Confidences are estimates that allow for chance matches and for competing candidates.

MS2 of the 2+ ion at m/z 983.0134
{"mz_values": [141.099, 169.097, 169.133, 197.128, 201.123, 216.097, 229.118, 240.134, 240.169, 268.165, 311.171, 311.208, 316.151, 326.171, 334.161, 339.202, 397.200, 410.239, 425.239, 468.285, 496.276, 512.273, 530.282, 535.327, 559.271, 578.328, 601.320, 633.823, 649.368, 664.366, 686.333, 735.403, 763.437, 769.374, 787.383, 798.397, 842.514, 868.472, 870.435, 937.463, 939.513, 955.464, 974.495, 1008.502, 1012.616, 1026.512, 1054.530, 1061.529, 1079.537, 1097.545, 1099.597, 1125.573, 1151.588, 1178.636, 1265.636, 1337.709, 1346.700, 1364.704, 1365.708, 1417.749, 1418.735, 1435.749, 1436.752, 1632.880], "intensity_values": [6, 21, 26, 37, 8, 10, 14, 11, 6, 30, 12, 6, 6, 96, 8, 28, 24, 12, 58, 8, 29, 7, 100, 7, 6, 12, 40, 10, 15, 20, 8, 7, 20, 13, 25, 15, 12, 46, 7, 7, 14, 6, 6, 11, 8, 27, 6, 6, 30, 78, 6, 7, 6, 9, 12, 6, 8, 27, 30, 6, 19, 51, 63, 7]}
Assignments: y3 +EVS 334.16 | y5 +PV 530.28 | y6 +A 601.32 | y9 +PAV 868.47 | y10 +A 939.51 | y13 +PAA 1178.64 | b2 +EV 229.12 | b6 686.33 | b7 +T 787.38 | b9 +PA 955.46 | b10 +A 1026.51 | b11 +A 1097.55 | b13 +PA 1265.64 | b14 +V 1364.70 | b15 +A 1435.75 | y3-H2O 316.15 | y5-H2O 512.27 | b4-H2O 410.24 | b7-H2O 769.37 | b9-H2O 937.46 | b10-H2O 1008.50 | b11-H2O 1079.54 | b14-H2O 1346.70 | a2 201.12 | precursor-NH3²⁺ 974.50 | internal PA 169.10 | internal PV-CO 169.13 | internal PV 197.13 | internal PAA 240.13 | internal PAV 268.17 | internal PAAA 311.17 | internal PVE 326.17 | internal APAV 339.20 | internal PVEV 425.24 | internal PAVAPV 535.33 | b14 iso1 1365.71 | b15 iso1 1436.75
Top hit: EVAKEETPAAAPAVAPVEVS
Estimated confidence: 0.99
Mods: none
Theoretical neutral mass: 1964.0102 Da
Precursor mass error: +1.0 ppm
Matched intensity: 77%
Bond coverage: 10 of 19
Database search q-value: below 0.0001
Organism: Sordaria macrospora
Measured neutral mass: 1964.012 Da
Specificity: one end was not made by the enzyme

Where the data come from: The origin of the sample is Sordaria macrospora. Sample conditions: strain: R19027 (wild type); genotype: wild type; genome: PRJNA391581; material: mycelium; time: 7 days; medium: BMM liquid medium; method: trypsin digestion, pH 8. Digestion enzyme: trypsin.